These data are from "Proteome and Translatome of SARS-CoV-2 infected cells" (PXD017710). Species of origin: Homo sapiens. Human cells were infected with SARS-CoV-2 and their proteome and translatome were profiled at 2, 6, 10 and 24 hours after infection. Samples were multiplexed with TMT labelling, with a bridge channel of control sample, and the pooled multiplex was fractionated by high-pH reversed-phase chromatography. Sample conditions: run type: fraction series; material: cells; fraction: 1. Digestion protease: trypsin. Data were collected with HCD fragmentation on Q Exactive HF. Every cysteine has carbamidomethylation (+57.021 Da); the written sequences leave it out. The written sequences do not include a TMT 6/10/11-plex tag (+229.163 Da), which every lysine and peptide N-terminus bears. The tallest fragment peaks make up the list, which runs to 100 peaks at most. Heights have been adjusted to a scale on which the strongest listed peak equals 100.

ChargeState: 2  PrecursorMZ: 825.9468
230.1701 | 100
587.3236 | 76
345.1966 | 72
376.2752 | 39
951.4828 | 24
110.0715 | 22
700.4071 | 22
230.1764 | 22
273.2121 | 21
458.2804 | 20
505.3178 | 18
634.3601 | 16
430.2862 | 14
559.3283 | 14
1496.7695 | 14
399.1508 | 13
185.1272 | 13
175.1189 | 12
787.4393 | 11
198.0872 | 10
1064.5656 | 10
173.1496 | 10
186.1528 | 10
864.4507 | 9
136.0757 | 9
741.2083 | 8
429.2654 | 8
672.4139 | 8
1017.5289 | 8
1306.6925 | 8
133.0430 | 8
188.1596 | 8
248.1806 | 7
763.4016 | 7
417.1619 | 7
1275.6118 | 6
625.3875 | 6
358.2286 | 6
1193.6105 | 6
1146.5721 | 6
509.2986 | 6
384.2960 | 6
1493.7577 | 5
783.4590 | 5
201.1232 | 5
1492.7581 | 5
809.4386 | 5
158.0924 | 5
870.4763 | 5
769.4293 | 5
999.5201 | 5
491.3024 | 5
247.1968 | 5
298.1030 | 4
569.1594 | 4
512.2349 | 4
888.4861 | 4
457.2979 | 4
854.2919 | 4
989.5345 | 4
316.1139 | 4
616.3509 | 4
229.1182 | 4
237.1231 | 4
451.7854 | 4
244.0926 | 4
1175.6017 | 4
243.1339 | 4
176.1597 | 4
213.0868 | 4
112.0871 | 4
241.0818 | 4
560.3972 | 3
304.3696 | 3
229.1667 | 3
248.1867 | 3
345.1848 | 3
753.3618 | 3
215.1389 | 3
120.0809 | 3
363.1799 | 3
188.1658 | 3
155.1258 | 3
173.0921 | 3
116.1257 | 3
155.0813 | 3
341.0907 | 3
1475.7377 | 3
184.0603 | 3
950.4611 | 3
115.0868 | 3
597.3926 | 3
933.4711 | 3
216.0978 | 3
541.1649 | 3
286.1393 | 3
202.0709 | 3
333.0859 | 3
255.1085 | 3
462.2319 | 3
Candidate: DIEISTEEEK
Chance of being right: 0.99
Elemental formula: C65[13C]8H121N13[15N]2O27
Calculated monoisotopic mass: 1649.8765 Da
Precursor error: +1.5 ppm
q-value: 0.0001
Protein: La-related protein 7 (LARP7, Q4G0J3)
Position in protein: 333-342
Taxon: Homo sapiens
Neutral mass: 1649.879 Da
Order taken from the database: none
Matched peaks:
- 230.17: cleaved tag
- 587.32: b3
- 345.20: b1
- 376.28: y1
- 951.48: y6
- 700.41: b4
- 458.28: b2
- 505.32: y2
- 634.36: y3
- 430.29: a2
- 559.33: a3
- 787.44: b5
- 1064.57: y7
- 864.45: y5
- 672.41: a4
- 1017.53: b7
- 1306.69: y9
- 763.40: y4
- 1275.61: b9
- 1193.61: y8
- 1146.57: b8
- 201.12: internal IS
- 870.48: b6-H2O
- 769.43: b5-H2O
- 999.52: b7-H2O
- 888.49: b6
- 989.53: a7
- 616.35: y3-H2O
- 1175.60: y8-H2O
- 243.13: internal IE
- 215.14: internal IE-CO
- 933.47: y6-H2O